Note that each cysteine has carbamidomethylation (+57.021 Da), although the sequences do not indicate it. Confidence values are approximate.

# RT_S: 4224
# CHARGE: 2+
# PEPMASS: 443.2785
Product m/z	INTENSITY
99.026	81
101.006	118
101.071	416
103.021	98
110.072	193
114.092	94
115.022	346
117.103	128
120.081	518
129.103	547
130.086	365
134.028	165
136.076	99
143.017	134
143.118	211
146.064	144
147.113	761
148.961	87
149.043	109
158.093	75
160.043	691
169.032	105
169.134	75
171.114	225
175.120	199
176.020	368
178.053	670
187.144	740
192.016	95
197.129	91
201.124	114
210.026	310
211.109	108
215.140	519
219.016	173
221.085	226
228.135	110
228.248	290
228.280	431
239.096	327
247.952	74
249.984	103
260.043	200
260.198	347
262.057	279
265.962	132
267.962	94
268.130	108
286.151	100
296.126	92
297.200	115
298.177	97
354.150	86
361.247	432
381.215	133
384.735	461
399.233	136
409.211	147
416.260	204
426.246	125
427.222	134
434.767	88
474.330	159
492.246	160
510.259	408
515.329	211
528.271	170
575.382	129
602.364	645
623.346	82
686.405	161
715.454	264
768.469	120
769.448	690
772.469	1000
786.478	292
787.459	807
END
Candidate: IGLSVLQR 99%
Modifications: none
Theoretical neutral mass: 884.5444 Da
Precursor mass error: -2.1 ppm
Bond coverage: 6 of 7
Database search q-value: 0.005
Residues whose order the peaks leave open: L6-Q7
Labelled peaks: 175.120 = y1; 416.260 = y3; 515.329 = y4; 602.364 = y5; 715.454 = y6; 772.469 = y7; 171.114 = b2; 158.093 = y1-NH3; 286.151 = y2-NH3; 399.233 = y3-NH3; 143.118 = a2; 434.767 = precursor-NH3++; 101.071 = imm Q

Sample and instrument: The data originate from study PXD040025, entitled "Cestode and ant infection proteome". Organism(s): Temnothorax nylanderi. Peptides were generated by digestion with trypsin. Precursors were fragmented using HCD; instrument: Q Exactive HF.